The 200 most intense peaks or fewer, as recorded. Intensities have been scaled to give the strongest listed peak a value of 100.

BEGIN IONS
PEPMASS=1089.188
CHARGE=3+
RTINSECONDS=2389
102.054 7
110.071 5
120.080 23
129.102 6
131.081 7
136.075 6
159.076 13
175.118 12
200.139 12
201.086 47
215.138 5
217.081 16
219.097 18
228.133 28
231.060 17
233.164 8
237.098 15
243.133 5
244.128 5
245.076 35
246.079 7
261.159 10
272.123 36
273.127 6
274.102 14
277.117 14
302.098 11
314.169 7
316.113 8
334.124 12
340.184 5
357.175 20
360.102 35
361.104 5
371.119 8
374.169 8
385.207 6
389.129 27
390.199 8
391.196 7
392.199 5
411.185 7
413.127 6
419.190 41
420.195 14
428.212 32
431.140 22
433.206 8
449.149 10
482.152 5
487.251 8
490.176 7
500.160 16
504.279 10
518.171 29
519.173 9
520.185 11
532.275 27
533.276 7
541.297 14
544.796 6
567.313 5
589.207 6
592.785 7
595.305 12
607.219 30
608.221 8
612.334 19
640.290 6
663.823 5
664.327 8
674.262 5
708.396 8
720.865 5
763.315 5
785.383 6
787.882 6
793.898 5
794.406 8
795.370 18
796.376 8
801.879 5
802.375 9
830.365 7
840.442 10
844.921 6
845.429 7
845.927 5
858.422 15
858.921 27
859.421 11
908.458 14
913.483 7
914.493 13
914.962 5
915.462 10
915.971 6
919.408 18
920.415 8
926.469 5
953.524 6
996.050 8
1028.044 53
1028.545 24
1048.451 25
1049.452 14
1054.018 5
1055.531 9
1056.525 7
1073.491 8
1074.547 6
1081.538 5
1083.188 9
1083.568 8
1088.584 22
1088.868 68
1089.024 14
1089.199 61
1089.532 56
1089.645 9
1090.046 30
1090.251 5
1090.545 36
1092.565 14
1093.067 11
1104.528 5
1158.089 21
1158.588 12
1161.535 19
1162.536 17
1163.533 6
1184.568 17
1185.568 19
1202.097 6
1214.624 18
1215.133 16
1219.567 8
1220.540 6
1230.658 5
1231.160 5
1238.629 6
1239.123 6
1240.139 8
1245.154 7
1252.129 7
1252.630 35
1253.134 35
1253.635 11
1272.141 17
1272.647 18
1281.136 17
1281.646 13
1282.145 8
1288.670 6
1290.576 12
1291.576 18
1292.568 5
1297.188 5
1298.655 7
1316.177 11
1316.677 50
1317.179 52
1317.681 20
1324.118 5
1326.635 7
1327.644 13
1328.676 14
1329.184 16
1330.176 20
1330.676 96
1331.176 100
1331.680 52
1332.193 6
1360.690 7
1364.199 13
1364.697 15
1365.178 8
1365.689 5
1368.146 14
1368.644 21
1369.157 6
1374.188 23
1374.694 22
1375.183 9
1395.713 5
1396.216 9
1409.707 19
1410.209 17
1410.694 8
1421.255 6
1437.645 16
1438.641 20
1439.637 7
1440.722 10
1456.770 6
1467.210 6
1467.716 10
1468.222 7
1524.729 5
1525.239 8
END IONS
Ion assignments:
ion	m/z
y(2)	219.10
y(3)	334.12
y(4)	449.15
y(5)	520.19
y(6)	607.22
y(8)	763.32
y(9)	919.41
y(10)	1048.45
y(11)	1161.54
y(12)	1290.58
y(13)	1437.65
b(3)	272.12
b(4)	419.19
b(5)	532.28
b(8)	913.48
b(12)	1326.64
b(12)^2	663.82
b(14)^2	793.90
b(15)^2	858.42
b(16)^2	914.96
b(21)^2	1252.13
b(23)^2	1330.18
y(2)-H2O	201.09
y(3)-H2O	316.11
y(4)-H2O	431.14
y(6)-H2O	589.21
b(14)-NH3^2	785.38
b(24)-NH3^2	1365.18
a(3)	244.13
a(4)	391.20
a(5)	504.28
precursor-H2O^3	1083.19
int(SAD)	274.10
int(ADD)	302.10
int(DDE)	360.10
int(SADD)	389.13
int(LFE)	390.20
E immonium	102.05
F immonium	120.08
b(3) isotope	273.13
int(DDE) isotope	361.10
b(4) isotope	420.20
b(5) isotope	533.28
y(6) isotope	608.22
b(12)^2 isotope	664.33
b(14)^2 isotope	794.41
b(15)^2 isotope	858.92
b(15)^2 2nd isotope	859.42
b(16)^2 isotope	915.46
b(16)^2 2nd isotope	915.97
y(9) isotope	920.42
y(10) isotope	1049.45
y(11) isotope	1162.54
y(11) 2nd isotope	1163.53
y(12) isotope	1291.58
b(24)-NH3^2 isotope	1365.69
y(13) isotope	1438.64
y(13) 2nd isotope	1439.64
Call: GDVFIPRQPSNDLFEIFEIERGVSADDEA
Conf.: firm
Bonds covered: 18 of 28
Protein match: Nephronectin (NPNT, Q6UXI9)
Location: 383-411
Residues the ladder does not order: G1-V3, P6-Q8, P9-D12, L13-F14, G22-V23, E28-A29
Likely also present: NLEALALDLMEPEQAVDLTLPKVEAM(+15.99)NKR (3+, m/z 1089.91): y(1) 175.12, b(2) 228.13, b(3) 357.18, b(4) 428.21, b(5) 541.30, b(6) 612.33, b(8) 840.44, b(9) 953.52, y(9) 1088.58

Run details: The sample under study is from Homo sapiens. Conditions of this sample: clinical group: histologically normal; time: fetal; material: ovary; extract: basic reversed-phase peptide fractionation; method: basic reversed-phase fractionation, LTQ Orbitrap Velos; fraction: 20. Fragmentation: HCD.